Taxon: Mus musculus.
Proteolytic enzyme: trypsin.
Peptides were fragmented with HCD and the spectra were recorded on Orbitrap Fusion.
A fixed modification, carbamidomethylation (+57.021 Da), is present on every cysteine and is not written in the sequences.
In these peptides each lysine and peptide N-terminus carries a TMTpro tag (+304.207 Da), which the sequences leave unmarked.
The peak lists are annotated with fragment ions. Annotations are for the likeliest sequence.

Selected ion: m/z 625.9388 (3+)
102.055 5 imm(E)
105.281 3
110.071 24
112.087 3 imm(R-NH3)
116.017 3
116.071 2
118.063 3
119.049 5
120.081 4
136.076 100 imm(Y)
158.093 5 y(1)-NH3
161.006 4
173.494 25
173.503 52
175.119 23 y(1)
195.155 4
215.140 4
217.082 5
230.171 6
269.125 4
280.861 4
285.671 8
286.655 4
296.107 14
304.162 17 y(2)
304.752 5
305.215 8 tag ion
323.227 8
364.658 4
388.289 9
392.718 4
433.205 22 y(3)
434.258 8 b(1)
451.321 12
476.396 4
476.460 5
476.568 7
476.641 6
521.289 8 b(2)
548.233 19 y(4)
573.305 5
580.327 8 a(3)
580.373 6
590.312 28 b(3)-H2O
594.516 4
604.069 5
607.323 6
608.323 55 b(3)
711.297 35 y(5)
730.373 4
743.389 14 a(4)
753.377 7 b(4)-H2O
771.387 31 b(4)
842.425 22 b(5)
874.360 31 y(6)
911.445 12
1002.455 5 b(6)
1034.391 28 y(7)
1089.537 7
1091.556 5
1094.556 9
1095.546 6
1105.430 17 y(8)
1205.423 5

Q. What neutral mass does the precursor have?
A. 1874.795 Da, from (m/z − 1.00728) × 3.

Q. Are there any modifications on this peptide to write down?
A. None to report.

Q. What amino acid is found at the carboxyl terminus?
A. Arginine, symbol R.

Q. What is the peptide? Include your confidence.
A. ESSYACYYDEER [99%]